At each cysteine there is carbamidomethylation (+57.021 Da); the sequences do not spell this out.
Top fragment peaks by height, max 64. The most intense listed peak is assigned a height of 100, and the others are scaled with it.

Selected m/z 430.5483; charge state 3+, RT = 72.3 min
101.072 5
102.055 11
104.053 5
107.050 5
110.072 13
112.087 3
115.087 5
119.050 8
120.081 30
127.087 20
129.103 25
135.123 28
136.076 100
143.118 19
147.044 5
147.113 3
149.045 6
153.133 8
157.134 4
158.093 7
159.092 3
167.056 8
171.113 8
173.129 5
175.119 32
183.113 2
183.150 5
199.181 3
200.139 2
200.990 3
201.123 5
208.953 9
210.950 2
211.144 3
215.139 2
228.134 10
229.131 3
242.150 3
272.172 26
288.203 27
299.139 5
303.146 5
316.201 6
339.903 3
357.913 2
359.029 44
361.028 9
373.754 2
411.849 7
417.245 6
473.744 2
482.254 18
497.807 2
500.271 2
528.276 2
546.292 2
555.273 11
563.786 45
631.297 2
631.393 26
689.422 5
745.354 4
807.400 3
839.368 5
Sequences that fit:
1. YYRFNEELR 0.99
Mods: none | Intensity explained: 44% | Protein match: Matrix metalloproteinase-14 (MMP14, P50281) | Protein positions: 435-443 | Species: Homo sapiens | Neutral mass: 1288.623 Da | Order not fixed by the main ion series: F4-N5
Fragment ions:
y1	175.119
y2	288.203
y3	417.245
y4	546.292
y6	807.400
y7 2+	482.254
y8 2+	563.786
y1-NH3	158.093
y4-H2O	528.276
y7-NH3 2+	473.744
y8-NH3 2+	555.273
a2	299.139
immonium E	102.055
immonium R-NH3	112.087
immonium F	120.081
immonium Y	136.076

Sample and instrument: The sample under study is from Homo sapiens. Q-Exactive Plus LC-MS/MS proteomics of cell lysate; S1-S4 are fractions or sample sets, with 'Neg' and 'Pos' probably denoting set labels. Digested with trypsin. The fragmentation method was HCD.